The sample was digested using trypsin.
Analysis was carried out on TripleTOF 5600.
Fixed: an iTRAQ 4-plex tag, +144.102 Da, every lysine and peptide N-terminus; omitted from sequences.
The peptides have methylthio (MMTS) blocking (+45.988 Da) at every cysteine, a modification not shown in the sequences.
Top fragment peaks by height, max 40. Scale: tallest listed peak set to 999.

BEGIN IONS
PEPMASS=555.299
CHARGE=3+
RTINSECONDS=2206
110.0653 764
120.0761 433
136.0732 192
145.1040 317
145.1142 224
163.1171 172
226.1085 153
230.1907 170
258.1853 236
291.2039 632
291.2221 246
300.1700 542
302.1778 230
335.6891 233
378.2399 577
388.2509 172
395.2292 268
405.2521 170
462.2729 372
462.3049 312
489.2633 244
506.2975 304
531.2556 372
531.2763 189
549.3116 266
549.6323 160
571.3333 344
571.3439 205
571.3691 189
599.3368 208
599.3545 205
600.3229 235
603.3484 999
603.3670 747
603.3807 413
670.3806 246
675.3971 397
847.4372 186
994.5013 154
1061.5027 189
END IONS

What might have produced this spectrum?
IFGHAFEDPQSK
How sure: confident, 99%

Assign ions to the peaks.
* 258.19 = b1
* 300.17 = b4²⁺
* 302.18 = y4²⁺
* 335.69 = b5²⁺
* 378.24 = y2
* 405.25 = b2
* 462.27 = b3
* 489.26 = y3-NH3
* 506.30 = y3
* 531.26 = b8²⁺
* 571.34 = a4
* 599.34 = b4
* 603.35 = y4
* 670.38 = b5
* 847.44 = y6
* 994.50 = y7
* 1061.50 = b8

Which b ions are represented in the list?
b1, b2, b3, b4, b5 and b8.

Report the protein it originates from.
SIT4 phosphatase-associated family protein (At3g45190, F4J5I0), residues 241 to 252 (other genes whose proteins hold it: 2).